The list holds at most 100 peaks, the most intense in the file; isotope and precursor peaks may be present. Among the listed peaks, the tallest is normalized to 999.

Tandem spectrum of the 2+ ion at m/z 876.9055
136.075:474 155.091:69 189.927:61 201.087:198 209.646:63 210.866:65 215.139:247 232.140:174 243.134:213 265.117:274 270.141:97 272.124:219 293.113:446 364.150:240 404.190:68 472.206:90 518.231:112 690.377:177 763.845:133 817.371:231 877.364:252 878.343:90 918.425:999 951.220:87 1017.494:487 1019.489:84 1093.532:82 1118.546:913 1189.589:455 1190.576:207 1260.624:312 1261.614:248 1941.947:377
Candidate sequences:
1. YEAEAATVTEAVNGD[Carbamidomethyl]R (confidence 30%)
Ions assigned: 136.08 -> Y immonium, 201.09 -> int EA, 265.12 -> a2, 272.12 -> int AEA, 293.11 -> b2, 364.15 -> b3, 404.19 -> y3, 518.23 -> y4, 817.37 -> y7, 918.43 -> y8, 1017.49 -> y9, 1118.55 -> y10, 1189.59 -> y11, 1260.62 -> y12

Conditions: Sample source (organism): Flavobacterium johnsoniae. Sample conditions: strain: CJ1827 (streptomycin-resistant derivative of ATCC 17061); material: cell lysate; medium: Casitone Yeast Extract (CYE); extract: anti-GFP co-immunoprecipitation after DSSO cross-linking. The digestion used trypsin. Measured on Q Exactive Plus. Fragment m/z values are singly charged equivalents where a charge could be assigned, and as recorded otherwise.